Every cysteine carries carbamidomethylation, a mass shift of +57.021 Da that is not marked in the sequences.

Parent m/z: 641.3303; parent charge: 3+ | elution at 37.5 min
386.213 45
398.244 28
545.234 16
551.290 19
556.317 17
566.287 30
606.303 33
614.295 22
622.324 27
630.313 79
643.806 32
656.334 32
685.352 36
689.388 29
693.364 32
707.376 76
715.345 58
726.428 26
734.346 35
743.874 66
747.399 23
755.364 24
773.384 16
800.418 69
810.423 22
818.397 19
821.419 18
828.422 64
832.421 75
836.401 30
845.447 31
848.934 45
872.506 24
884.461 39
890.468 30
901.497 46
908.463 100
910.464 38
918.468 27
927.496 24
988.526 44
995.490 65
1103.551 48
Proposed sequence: KAQVEEFYVITWN[Ammonia-loss]SPK [0.35]
Precursor neutral mass: 1920.969 Da
Ion assignments: {"556.317": "b5", "614.295": "y5", "685.352": "b6", "715.345": "y6", "810.423": "y7-H2O", "828.422": "y7", "832.421": "b7", "910.464": "y8-NH3", "927.496": "y8", "995.490": "b8"}

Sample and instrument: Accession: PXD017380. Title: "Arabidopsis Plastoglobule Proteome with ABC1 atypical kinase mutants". Biological source: Arabidopsis thaliana. Experimental condition: strain: Col-0; time: 2.5 weeks growth; medium: soil, 16 hour photoperiod. Enzymatic digestion was performed using trypsin. The instrument used was Q Exactive.